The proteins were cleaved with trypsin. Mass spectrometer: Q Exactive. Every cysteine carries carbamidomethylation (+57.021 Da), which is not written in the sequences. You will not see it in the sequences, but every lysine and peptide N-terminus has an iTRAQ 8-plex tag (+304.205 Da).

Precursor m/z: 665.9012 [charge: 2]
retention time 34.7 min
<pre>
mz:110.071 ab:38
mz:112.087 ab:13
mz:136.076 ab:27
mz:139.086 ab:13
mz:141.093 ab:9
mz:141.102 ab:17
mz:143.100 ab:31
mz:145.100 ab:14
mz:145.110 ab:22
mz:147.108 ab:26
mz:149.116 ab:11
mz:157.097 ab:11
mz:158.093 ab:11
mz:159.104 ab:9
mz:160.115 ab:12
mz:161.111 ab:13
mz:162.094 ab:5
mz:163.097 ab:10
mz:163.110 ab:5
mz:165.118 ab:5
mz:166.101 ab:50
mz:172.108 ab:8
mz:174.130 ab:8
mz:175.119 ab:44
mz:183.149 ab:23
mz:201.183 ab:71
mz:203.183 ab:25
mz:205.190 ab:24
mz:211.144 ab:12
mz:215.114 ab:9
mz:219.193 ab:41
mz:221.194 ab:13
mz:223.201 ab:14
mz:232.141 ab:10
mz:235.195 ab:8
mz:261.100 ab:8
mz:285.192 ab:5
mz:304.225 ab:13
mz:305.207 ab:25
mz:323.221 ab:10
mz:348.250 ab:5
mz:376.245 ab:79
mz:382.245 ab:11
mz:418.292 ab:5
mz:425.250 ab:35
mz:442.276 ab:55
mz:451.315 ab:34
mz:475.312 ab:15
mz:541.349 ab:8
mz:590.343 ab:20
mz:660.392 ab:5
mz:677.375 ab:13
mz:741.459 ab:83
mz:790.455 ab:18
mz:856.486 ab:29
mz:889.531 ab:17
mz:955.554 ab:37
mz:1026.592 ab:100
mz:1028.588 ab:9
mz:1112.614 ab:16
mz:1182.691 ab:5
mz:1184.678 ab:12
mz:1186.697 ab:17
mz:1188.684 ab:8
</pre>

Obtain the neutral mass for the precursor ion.
Computed: 1329.788 Da. Method: (m/z − 1.00728) × 2.

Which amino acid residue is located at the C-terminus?
Arginine, i.e. R.

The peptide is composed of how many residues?
A total of 10 residues.

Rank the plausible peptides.
AVDSLVPIGR
How sure: 0.99

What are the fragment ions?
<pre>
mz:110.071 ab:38 n/a
mz:112.087 ab:13 immonium R-17
mz:136.076 ab:27 n/a
mz:139.086 ab:13 n/a
mz:141.093 ab:9 n/a
mz:141.102 ab:17 n/a
mz:143.100 ab:31 n/a
mz:145.100 ab:14 n/a
mz:145.110 ab:22 n/a
mz:147.108 ab:26 n/a
mz:149.116 ab:11 n/a
mz:157.097 ab:11 n/a
mz:158.093 ab:11 y1-17
mz:159.104 ab:9 n/a
mz:160.115 ab:12 n/a
mz:161.111 ab:13 n/a
mz:162.094 ab:5 n/a
mz:163.097 ab:10 n/a
mz:163.110 ab:5 n/a
mz:165.118 ab:5 n/a
mz:166.101 ab:50 n/a
mz:172.108 ab:8 n/a
mz:174.130 ab:8 n/a
mz:175.119 ab:44 y1
mz:183.149 ab:23 n/a
mz:201.183 ab:71 n/a
mz:203.183 ab:25 n/a
mz:205.190 ab:24 n/a
mz:211.144 ab:12 n/a
mz:215.114 ab:9 y2-17
mz:219.193 ab:41 n/a
mz:221.194 ab:13 n/a
mz:223.201 ab:14 n/a
mz:232.141 ab:10 y2
mz:235.195 ab:8 n/a
mz:261.100 ab:8 n/a
mz:285.192 ab:5 n/a
mz:304.225 ab:13 n/a
mz:305.207 ab:25 n/a
mz:323.221 ab:10 n/a
mz:348.250 ab:5 a1
mz:376.245 ab:79 b1
mz:382.245 ab:11 n/a
mz:418.292 ab:5 n/a
mz:425.250 ab:35 y4-17
mz:442.276 ab:55 y4
mz:451.315 ab:34 n/a
mz:475.312 ab:15 b2
mz:541.349 ab:8 y5
mz:590.343 ab:20 b3
mz:660.392 ab:5 n/a
mz:677.375 ab:13 b4
mz:741.459 ab:83 y7
mz:790.455 ab:18 b5
mz:856.486 ab:29 y8
mz:889.531 ab:17 b6
mz:955.554 ab:37 y9
mz:1026.592 ab:100 n/a
mz:1028.588 ab:9 n/a
mz:1112.614 ab:16 n/a
mz:1182.691 ab:5 n/a
mz:1184.678 ab:12 n/a
mz:1186.697 ab:17 n/a
mz:1188.684 ab:8 n/a
</pre>

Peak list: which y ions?
y1, y2, y4, y5, y7, y8 and y9.

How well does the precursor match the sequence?
Since the calculated m/z is 665.9034, the error works out to -3.3 ppm.

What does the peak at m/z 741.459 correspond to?
It is y7 at m/z 741.459: the last 7 residues (SLVPIGR), charge 1+.

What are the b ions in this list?
b1, b2, b3, b4, b5 and b6.